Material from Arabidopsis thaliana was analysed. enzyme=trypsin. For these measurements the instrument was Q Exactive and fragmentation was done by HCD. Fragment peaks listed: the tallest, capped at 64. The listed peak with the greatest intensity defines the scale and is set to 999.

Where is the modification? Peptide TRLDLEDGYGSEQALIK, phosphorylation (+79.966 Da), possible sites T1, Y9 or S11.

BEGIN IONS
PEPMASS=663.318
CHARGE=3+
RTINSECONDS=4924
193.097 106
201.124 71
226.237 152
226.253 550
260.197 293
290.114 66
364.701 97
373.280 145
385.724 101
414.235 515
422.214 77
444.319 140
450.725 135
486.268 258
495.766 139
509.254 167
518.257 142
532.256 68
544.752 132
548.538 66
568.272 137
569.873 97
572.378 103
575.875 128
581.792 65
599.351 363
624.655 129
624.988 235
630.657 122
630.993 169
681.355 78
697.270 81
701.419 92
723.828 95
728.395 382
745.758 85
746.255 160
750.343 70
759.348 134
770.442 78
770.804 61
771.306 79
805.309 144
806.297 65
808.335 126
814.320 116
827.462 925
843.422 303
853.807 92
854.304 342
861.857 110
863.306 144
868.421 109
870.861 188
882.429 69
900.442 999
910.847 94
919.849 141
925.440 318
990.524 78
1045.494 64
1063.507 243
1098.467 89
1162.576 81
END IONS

Ion(s) y(7) at 868.421, y(8) at 925.440 and b(9) at 1063.507: match for S11, no match for Y9. With the modification on S11 there is a fit to b(5) at 599.351, b(6) at 728.395 and b(8) at 900.442; with it on T1 there is not. The modified site is S11, giving TRLDLEDGYGS(+79.97)EQALIK.

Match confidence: confident, 99%
Ions assigned: y(2) at 260.197, b(6)²⁺ at 364.701, y(3) at 373.280, y(7)-H3PO4²⁺ at 385.724, y(8)-H3PO4²⁺ at 414.235, b(7)²⁺ at 422.214, y(4) at 444.319, b(8)²⁺ at 450.725, b(4) at 486.268, y(9)-H3PO4²⁺ at 495.766, b(9)²⁺ at 532.256, y(9)²⁺ at 544.752, y(5) at 572.378, y(11)-H3PO4²⁺ at 581.792, b(5) at 599.351, precursor-H3PO4³⁺ at 630.657, precursor-H3PO4³⁺ isotope at 630.993, y(6) at 701.419, b(13)-H3PO4²⁺ at 723.828, b(6) at 728.395, b(14)-H3PO4²⁺ at 759.348, y(7)-H3PO4 at 770.442, b(14)²⁺ at 808.335, y(8)-H3PO4 at 827.462, b(7) at 843.422, y(7) at 868.421, b(8)-H2O at 882.429, b(8) at 900.442, y(8) at 925.440, y(9)-H3PO4 at 990.524, b(9)-H2O at 1045.494, b(9) at 1063.507, y(11)-H3PO4 at 1162.576